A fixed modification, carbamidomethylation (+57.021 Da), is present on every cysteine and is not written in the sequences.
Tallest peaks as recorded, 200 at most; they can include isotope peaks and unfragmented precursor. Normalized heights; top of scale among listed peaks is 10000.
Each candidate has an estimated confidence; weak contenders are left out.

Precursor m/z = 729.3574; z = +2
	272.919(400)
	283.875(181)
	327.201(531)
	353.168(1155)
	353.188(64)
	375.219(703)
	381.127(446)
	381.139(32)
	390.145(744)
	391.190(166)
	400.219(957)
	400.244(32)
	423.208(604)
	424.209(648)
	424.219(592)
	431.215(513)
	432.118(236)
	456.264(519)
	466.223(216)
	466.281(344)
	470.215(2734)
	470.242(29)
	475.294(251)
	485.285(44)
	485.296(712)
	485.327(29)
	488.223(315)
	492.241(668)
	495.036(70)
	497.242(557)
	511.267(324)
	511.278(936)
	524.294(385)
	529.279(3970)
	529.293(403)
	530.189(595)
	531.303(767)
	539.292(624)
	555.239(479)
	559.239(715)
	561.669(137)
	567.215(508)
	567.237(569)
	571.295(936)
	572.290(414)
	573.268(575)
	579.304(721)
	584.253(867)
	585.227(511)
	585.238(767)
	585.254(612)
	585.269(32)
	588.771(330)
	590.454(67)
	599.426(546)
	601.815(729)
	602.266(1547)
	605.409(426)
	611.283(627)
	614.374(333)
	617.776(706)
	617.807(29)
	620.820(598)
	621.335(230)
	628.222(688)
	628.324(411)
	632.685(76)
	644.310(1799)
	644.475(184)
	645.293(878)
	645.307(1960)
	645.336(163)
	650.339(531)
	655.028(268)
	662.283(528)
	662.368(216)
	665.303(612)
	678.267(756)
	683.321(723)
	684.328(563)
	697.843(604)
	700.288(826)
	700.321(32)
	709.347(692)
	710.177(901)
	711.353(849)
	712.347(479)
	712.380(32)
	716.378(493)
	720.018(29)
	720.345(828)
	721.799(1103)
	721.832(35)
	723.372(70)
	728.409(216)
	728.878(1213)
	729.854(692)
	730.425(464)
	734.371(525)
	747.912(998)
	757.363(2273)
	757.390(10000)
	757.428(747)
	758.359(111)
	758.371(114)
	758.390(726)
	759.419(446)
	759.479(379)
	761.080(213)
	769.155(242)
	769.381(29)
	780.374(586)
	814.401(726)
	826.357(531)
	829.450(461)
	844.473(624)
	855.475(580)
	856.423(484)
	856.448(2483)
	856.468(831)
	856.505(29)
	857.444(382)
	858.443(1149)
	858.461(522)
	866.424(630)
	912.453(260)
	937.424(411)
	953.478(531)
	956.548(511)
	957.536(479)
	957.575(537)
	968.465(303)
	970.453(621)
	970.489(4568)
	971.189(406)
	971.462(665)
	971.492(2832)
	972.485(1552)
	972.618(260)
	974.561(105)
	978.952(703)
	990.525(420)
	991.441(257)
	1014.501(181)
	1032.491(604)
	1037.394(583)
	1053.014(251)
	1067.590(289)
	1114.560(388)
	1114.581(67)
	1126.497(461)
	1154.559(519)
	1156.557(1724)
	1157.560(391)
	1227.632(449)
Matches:
  EATWNVLDEQPR | 99%
PTMs: none
Precursor mass error: +3.8 ppm
Species: Mus musculus
Peak annotations: 529.279: y4, 644.310: y5, 757.390: y6, 856.448: y7, 970.489: y8, 1156.557: y9, 488.223: b4, 602.266: b5, 814.401: b7, 511.267: y4-H2O, 953.478: y8-NH3, 584.253: b5-H2O, 585.227: b5-NH3, 683.321: b6-H2O, 720.345: p-H2O^2, 327.201: internal NVL, 585.254: b5-H2O 13C, 684.328: b6-H2O 13C, 857.444: y7 13C, 971.492: y8 13C, 1157.560: y9 13C

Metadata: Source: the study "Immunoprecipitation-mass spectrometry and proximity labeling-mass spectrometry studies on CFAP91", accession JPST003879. Taxonomy: Mus musculus. Experimental condition: method: nanoLC-MS/MS, timsTOF Pro. The proteins underwent trypsin digestion.